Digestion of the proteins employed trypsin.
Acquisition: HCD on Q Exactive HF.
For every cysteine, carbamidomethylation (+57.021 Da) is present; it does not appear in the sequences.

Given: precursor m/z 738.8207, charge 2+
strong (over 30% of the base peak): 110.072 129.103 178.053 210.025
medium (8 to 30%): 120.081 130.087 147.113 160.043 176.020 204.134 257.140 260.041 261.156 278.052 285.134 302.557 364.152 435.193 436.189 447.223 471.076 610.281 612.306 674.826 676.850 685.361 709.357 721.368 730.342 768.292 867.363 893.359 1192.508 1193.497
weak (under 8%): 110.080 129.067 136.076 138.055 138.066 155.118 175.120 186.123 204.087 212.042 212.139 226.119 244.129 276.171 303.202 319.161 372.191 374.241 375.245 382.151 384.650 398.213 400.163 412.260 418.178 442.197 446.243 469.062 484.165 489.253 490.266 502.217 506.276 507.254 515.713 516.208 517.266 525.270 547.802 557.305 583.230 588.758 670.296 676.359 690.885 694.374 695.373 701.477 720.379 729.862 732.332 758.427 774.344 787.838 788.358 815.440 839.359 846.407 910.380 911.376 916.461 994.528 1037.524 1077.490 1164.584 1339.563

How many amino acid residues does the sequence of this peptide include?
It contains 12 residues.

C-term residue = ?
It is lysine (K).

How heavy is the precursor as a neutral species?
1475.627 Da, from (m/z − 1.00728) × 2.

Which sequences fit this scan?
HFDCAHVYGNEK 0.95

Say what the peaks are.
{"y1-H2O": 129.10, "H immonium": 110.07, "b2": 285.13, "a2": 257.14, "y1": 147.11, "y5": 610.28, "b7": 867.36, "y1-NH3": 130.09, "y10": 1192.51, "b6": 768.29, "y4": 447.22, "y6": 709.36, "F immonium": 120.08, "y7": 846.41, "y11": 1339.56, "b3-H2O": 382.15, "b6^2+": 384.65, "y11^2+": 670.30, "y9": 1077.49, "b8^2+": 515.71, "Y immonium": 136.08, "y3-H2O": 372.19, "internal-DCAH": 484.17, "b3": 400.16}

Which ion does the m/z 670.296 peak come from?
At m/z 670.296 the ion is y11^2+, which denotes the last 11 residues (FDCAHVYGNEK), charge 2+.

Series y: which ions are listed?
y1, y4, y5, y6, y7, y9, y10 and y11.